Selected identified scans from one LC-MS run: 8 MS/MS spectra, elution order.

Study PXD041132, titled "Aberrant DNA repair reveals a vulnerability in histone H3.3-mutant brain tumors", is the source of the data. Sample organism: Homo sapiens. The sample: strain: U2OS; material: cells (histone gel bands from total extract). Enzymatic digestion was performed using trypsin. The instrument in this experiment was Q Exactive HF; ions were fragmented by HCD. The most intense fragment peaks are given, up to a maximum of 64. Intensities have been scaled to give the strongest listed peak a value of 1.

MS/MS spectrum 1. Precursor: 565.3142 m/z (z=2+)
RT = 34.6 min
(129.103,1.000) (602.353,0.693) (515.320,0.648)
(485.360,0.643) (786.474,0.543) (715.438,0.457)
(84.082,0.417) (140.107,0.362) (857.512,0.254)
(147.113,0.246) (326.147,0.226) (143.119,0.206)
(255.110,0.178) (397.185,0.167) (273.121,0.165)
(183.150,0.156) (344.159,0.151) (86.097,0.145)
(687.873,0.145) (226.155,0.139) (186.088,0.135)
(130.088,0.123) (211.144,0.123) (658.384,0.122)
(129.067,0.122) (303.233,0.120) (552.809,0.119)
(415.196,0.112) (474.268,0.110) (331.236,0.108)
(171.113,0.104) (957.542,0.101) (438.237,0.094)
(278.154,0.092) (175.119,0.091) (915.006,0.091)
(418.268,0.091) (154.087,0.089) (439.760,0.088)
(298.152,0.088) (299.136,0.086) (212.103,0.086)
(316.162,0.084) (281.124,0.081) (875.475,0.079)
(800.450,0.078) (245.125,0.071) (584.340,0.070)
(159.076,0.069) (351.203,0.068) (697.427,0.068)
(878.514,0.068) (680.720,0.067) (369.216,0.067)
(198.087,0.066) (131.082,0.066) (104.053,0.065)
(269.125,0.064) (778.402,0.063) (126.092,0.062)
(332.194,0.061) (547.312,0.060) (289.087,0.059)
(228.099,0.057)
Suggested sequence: AGGSAALSPSK[Propionyl]K (high)
Molecular formula: C48H84N14O17
Mass error: -0.0 ppm
Backbone bonds with an ion: 10 of 11
Species: Homo sapiens
Observed mass: 1128.614 Da
Annotated peaks:
129.103,y1-H2O
602.353,y5
515.320,y4
786.474,y7
715.438,y6
84.082,imm K-NH3
857.512,y8
147.113,y1
326.147,b5-H2O
255.110,b4-H2O
397.185,b6-H2O
273.121,b4
344.159,b5
86.097,imm L/I
186.088,b3
130.088,y1-NH3
129.067,b2
415.196,b6
331.236,y2
418.268,y3
316.162,a5
245.125,a4
584.340,y5-H2O
159.076,int(SA)
351.203,int(PSK[Propionyl]-H2O)
697.427,y6-H2O
369.216,int(PSK[Propionyl])
131.082,int(SA-CO)

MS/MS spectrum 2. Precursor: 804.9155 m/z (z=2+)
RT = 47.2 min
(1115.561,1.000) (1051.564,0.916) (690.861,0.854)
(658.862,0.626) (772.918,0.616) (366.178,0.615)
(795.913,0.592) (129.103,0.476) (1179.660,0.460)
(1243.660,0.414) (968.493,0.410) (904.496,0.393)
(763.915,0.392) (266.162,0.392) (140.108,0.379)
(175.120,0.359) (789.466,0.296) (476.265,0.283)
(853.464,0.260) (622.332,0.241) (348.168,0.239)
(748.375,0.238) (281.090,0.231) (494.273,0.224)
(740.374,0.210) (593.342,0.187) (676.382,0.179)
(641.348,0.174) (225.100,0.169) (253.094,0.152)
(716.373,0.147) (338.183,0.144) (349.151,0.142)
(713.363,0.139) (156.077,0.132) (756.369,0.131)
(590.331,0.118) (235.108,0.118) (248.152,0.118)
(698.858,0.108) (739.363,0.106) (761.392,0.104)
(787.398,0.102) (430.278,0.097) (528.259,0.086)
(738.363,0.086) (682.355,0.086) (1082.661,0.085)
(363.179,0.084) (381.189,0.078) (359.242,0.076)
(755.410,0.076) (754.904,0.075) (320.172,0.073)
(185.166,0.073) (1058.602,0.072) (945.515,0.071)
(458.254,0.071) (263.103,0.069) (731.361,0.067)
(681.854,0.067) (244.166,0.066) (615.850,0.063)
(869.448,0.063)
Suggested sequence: LDHKFDLM[Oxidation]YAK[Propionyl]R (high)
Molecular formula: C73H113N19O20S
Mass error: +2.1 ppm
Backbone bonds with an ion: 11 of 11
Observed mass: 1607.816 Da
Annotated peaks:
1115.561,y8
1051.564,y8-CH4SO
690.861,y10^2
658.862,y10-CH4SO^2
772.918,precursor-CH4SO^2
366.178,b3
795.913,precursor-H2O^2
1179.660,y9-CH4SO
1243.660,y9
968.493,y7
904.496,y7-CH4SO
266.162,int(HK)
175.120,y1
789.466,y6-CH4SO
476.265,b4-H2O
853.464,y6
622.332,y9^2
348.168,b3-H2O
748.375,y11^2
494.273,b4
740.374,y5
593.342,y4
676.382,y5-CH4SO
641.348,b5
225.100,int(DH-CO)
253.094,int(DH)
716.373,y11-CH4SO^2
338.183,a3
756.369,b6
590.331,y9-CH4SO^2
235.108,int(YA)
739.363,y11-H2O^2
430.278,y3
528.259,int(DHKF)
738.363,b6-H2O
682.355,y10-NH3^2
381.189,int(DHK)
359.242,y2
263.103,int(FD)
681.854,y10-H2O^2
869.448,b7

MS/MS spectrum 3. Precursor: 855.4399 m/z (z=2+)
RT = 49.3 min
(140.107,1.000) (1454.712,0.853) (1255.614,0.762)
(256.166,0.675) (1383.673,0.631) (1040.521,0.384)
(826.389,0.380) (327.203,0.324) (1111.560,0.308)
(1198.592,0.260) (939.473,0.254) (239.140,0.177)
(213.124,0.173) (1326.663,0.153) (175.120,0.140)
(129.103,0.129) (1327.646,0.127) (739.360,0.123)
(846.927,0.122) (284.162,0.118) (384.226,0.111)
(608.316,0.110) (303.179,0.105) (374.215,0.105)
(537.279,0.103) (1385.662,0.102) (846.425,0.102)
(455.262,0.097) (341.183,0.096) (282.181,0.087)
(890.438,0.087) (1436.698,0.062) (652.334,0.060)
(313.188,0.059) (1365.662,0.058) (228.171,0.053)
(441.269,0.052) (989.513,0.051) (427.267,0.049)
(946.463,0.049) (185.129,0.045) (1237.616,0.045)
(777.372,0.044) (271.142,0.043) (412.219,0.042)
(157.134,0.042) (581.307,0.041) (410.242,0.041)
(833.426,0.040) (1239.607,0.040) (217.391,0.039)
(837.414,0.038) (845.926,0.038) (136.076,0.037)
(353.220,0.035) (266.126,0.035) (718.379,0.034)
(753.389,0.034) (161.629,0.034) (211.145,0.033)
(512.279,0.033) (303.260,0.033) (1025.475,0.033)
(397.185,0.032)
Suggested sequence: AK[Propionyl]AGAGSATLSMAYAGAR (high)
Molecular formula: C72H120N22O24S
Mass error: +5.0 ppm
Backbone bonds with an ion: 15 of 17
Species: Homo sapiens
Observed mass: 1708.865 Da
Annotated peaks:
1454.712,y16
1255.614,y13
256.166,b2
1383.673,y15
1040.521,y10
826.389,y8
327.203,b3
1111.560,y11
1198.592,y12
939.473,y9
239.140,b2-NH3
1326.663,y14
175.120,y1
739.360,y7
846.927,precursor-NH3^2
384.226,b4
608.316,y6
303.179,y3
374.215,y4
537.279,y5
846.425,precursor-H2O^2
455.262,b5
1436.698,y16-H2O
313.188,int(K[Propionyl]AG)
1365.662,y15-H2O
228.171,a2
427.267,a5
581.307,b7-H2O
136.076,imm Y
753.389,b9-H2O
512.279,b6

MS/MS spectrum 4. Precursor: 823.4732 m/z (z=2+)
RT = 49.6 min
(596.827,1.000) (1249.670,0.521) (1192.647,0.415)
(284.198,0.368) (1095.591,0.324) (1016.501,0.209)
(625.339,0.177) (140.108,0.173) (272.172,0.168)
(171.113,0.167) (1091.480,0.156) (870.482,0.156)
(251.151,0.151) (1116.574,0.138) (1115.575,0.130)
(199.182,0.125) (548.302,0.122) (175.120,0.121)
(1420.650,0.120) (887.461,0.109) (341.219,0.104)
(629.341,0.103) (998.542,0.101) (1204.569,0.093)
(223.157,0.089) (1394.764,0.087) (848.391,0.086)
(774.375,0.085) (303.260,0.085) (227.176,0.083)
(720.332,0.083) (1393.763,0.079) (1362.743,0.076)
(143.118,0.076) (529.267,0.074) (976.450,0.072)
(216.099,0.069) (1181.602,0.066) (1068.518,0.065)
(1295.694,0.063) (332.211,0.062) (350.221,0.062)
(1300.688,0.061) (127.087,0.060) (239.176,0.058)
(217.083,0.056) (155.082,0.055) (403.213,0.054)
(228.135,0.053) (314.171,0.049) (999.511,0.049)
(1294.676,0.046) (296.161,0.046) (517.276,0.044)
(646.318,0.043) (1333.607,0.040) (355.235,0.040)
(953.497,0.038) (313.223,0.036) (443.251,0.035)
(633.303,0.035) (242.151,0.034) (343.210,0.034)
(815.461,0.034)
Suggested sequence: AVLLGPPGAGK[Propionyl]GTQAPR (high)
Molecular formula: C73H124N22O21
Mass error: +0.4 ppm
Backbone bonds with an ion: 11 of 16
Species: Homo sapiens
Observed mass: 1644.932 Da
Annotated peaks:
596.827,y12^2
1249.670,y13
1192.647,y12
284.198,b3
1095.591,y11
625.339,y13^2
272.172,y2
171.113,b2
870.482,y8
199.182,int(LL-CO)
548.302,y11^2
175.120,y1
629.341,y6
998.542,y10
227.176,int(LL)
1362.743,y14
143.118,a2
127.087,int(GP-CO)
155.082,int(GP)
242.151,int(GK[Propionyl])
343.210,y3

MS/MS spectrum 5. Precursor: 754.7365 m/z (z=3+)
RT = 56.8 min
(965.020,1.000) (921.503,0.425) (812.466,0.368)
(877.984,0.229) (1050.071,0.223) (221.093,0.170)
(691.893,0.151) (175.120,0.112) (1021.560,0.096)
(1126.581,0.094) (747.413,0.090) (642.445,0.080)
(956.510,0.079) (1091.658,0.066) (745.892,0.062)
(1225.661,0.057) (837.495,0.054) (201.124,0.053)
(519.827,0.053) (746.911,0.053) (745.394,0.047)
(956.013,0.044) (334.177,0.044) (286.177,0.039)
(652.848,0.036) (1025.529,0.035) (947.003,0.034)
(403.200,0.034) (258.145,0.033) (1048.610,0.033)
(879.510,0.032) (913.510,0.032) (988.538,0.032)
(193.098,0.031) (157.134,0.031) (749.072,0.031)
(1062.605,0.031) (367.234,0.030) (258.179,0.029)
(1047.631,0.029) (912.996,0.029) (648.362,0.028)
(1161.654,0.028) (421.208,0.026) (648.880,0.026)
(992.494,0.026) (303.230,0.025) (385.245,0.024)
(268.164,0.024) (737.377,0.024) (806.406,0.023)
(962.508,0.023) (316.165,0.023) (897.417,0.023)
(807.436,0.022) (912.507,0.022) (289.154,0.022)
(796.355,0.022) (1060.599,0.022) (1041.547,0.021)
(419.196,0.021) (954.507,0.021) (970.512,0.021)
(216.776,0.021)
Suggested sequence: YGISSMIQSQEK[Propionyl]PDRVLVR (high)
Molecular formula: C98H164N28O31S
Mass error: +1.7 ppm
Backbone bonds with an ion: 10 of 18
Species: Homo sapiens
Observed mass: 2261.188 Da
Annotated peaks:
965.020,y16^2
921.503,y15^2
812.466,y13^2
877.984,y14^2
1050.071,y18^2
221.093,b2
691.893,y11^2
175.120,y1
1021.560,y17^2
747.413,y12-NH3^2
642.445,y5
956.510,y16-NH3^2
837.495,y7-NH3
201.124,int(IS)
519.827,y8^2
746.911,y12-H2O^2
956.013,y16-H2O^2
334.177,b3
403.200,b4-H2O
258.145,int(GIS)
193.098,a2
912.996,y15-NH3^2
421.208,b4
316.165,b3-H2O
419.196,int(ISSM)

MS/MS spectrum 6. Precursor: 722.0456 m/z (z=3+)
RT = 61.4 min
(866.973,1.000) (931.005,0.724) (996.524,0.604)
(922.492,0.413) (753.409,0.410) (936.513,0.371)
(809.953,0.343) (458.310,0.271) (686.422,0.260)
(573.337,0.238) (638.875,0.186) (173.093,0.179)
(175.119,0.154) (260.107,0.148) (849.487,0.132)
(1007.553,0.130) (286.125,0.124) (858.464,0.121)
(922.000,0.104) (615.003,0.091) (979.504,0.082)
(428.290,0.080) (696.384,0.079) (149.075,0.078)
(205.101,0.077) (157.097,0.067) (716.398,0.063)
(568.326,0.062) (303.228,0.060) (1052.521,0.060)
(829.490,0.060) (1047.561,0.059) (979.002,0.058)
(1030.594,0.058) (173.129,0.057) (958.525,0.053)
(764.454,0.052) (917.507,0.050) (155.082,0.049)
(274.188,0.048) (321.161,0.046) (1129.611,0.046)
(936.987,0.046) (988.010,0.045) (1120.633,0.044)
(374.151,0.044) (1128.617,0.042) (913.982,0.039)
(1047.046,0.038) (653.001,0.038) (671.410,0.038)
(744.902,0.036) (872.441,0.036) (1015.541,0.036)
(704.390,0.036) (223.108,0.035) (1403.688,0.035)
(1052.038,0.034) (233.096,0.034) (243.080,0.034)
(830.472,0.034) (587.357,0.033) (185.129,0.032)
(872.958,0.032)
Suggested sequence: ATMQNLNDRLASYLDK[Propionyl]VR (high)
Molecular formula: C92H154N28O30S
Mass error: +2.0 ppm
Backbone bonds with an ion: 17 of 17
Species: Homo sapiens
Observed mass: 2163.115 Da
Annotated peaks:
866.973,y14^2
931.005,y15^2
996.524,y16^2
922.492,y15-NH3^2
753.409,y12^2
936.513,y7
809.953,y13^2
458.310,y3
686.422,y5
573.337,y4
638.875,y10^2
173.093,b2
175.119,y1
260.107,int(MQ)
849.487,y6
1007.553,y8
286.125,b3-H2O
858.464,y14-NH3^2
922.000,y15-H2O^2
696.384,y11^2
205.101,int(TM-CO)
155.082,b2-H2O
274.188,y2
988.010,y16-NH3^2
1120.633,y9
374.151,int(MQN)
1047.046,y17^2
744.902,y12-NH3^2
233.096,int(TM)
185.129,int(LA)

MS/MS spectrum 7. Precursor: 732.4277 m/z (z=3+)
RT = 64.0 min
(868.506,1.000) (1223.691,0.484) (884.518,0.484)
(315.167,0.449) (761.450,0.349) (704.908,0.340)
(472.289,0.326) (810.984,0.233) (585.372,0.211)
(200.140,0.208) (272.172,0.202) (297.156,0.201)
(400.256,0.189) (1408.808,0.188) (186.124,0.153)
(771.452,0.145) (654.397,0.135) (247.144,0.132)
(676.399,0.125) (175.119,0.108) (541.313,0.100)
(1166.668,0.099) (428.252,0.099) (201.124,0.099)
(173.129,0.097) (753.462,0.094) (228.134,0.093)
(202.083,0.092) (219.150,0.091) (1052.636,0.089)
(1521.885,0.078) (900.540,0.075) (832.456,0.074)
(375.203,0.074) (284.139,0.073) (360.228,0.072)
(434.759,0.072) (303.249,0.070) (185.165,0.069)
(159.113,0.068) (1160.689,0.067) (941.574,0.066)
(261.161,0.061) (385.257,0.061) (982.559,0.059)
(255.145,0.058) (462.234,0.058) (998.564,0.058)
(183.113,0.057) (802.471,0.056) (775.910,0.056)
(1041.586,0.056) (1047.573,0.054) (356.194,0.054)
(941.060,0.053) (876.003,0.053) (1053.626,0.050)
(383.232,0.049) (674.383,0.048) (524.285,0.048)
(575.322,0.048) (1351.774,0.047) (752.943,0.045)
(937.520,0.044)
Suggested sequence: LSNIFVIGKGNK[Propionyl]PWISLPR (high)
Molecular formula: C104H167N27O25
Mass error: -0.6 ppm
Backbone bonds with an ion: 17 of 18
Species: Homo sapiens
Observed mass: 2194.261 Da
Annotated peaks:
868.506,y7
1223.691,y10
884.518,y15^2
315.167,b3
761.450,y13^2
704.908,y12^2
472.289,y4
810.984,y14^2
585.372,y5
272.172,y2
297.156,b3-H2O
400.256,a4
1408.808,y12
186.124,int(GK)
771.452,y6
247.144,int(FV)
676.399,y11^2
175.119,y1
1166.668,y9
428.252,b4
201.124,b2
173.129,a2
228.134,y4-NH3^2
202.083,int(SN)
219.150,int(FV-CO)
1052.636,y8
1521.885,y13
375.203,int(NIF)
284.139,int(PW)
360.228,int(IFV)
434.759,y7^2
261.161,int(IF)
385.257,y3
255.145,y2-NH3
462.234,int(SNIF)
183.113,b2-H2O
802.471,y14-NH3^2
356.194,int(GNK[Propionyl])
941.060,y16^2
876.003,y15-NH3^2
674.383,b6
575.322,b5
1351.774,y11
752.943,y13-NH3^2

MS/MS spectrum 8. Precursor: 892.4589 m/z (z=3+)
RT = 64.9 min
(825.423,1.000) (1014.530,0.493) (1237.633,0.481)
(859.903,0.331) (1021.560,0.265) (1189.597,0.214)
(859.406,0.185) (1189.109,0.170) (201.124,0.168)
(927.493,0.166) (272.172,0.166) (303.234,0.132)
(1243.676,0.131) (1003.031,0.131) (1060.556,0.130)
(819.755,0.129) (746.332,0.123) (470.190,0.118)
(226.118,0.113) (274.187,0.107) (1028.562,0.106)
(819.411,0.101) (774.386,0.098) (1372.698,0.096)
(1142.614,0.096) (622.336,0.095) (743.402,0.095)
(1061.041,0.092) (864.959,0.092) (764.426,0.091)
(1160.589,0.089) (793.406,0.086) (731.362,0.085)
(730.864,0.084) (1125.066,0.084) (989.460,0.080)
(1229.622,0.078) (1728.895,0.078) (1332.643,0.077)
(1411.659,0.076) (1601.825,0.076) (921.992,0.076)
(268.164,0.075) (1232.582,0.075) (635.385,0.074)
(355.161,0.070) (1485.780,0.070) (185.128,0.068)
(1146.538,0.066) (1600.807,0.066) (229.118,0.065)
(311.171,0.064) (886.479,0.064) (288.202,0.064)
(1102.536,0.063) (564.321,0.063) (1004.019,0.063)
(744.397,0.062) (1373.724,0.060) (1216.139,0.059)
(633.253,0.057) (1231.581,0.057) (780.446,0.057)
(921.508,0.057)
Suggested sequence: SLPGAEDYIKDLETKSYESLFIR with an M+1 precursor (very high)
Molecular formula: C121H188N28O40
Backbone bonds with an ion: 18 of 22
Species: Homo sapiens
Observed mass: 2674.355 Da (M+1 peak)
Annotated peaks:
825.423,y21^3
1014.530,y8
1237.633,y21^2
1189.597,b11
1189.109,y20^2
201.124,b2
927.493,y7
1243.676,y10
1003.031,y16^2
1060.556,y17^2
470.190,int(PGAED)
226.118,int(PGA)
1372.698,y11
1142.614,y9
622.336,y10^2
743.402,y12^2
864.959,y14^2
764.426,y6
1160.589,y19^2
1125.066,y18^2
1728.895,y14
268.164,int(LPG)
635.385,y5
355.161,int(PGAE)
1485.780,y12
1600.807,y13
288.202,y2
633.253,int(PGAEDY)
921.508,y15^2